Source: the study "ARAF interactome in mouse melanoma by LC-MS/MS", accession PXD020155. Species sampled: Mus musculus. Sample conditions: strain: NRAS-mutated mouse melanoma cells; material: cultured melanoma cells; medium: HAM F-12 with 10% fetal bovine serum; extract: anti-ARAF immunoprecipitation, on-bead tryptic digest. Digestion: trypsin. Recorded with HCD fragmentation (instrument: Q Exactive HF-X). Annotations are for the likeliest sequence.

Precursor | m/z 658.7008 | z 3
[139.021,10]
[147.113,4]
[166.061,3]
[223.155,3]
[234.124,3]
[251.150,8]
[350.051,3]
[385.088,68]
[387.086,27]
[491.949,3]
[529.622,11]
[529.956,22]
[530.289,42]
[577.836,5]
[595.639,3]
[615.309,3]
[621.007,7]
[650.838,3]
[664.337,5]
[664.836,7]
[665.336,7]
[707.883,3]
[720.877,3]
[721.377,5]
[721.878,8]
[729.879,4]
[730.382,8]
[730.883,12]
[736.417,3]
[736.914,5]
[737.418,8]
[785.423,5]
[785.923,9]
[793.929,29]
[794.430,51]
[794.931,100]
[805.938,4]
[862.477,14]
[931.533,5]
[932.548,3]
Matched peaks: y1 at 147.11; a2 at 223.16; b2 at 251.15; y9^2+ at 577.84; y15^3+ at 621.01; b13^2+ at 793.93; b13^2+ 13C at 794.43; y13^2+ at 805.94; y14^2+ at 862.48
Potential peptides:
1. LHLNVQDDRLREPLQK (0.90)
Monoisotopic mass: 1973.0807 Da
Matched intensity: 24%
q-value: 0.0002
Organism: Mus musculus
Precursor neutral mass: 1973.081 Da
Stretches of unproven order: N4-D7, D8-P13, L14-Q15